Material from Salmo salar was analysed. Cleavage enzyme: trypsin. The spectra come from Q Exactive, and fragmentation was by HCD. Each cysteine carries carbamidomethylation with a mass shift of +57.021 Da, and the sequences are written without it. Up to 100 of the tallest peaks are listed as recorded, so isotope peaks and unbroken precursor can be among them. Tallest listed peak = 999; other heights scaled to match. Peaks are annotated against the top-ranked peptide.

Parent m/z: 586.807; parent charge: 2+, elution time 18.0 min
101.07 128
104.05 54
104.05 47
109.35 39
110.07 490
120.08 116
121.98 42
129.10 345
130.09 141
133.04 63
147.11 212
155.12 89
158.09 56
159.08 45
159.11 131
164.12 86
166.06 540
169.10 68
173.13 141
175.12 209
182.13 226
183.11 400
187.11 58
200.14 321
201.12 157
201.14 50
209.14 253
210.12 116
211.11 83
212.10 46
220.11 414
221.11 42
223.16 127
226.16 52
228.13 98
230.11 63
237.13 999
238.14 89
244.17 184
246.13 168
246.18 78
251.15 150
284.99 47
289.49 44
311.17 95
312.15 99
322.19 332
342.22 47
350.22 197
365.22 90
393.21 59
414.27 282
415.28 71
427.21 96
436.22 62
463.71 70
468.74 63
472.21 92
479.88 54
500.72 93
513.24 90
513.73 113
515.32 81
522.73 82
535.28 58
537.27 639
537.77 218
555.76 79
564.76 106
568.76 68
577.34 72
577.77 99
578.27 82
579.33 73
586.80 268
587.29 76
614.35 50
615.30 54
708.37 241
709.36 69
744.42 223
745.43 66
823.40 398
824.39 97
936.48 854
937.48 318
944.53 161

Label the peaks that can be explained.
  175.12 y1
  322.19 y2
  579.33 y4
  708.37 y5
  823.40 y6
  936.48 y7
  468.74 y7^2
  537.27 y8^2
  237.13 b2
  350.22 b3
  158.09 y1-17
  209.14 a2
  110.07 Imm-H
  120.08 Imm-F
  238.14 b2 13C
  537.77 y8^2 13C
  937.48 y7 13C

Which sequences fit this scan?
{"VHLDEKEFR": "secure"}

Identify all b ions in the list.
b2 and b3.

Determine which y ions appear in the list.
y1, y2, y4, y5, y6, y7 and y8.

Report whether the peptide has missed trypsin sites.
After K6; 1 in total.

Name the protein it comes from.
Transaldolase (LOC106587773, A0ABM3E089), residues 288 to 296 (other genes whose proteins hold it: 1).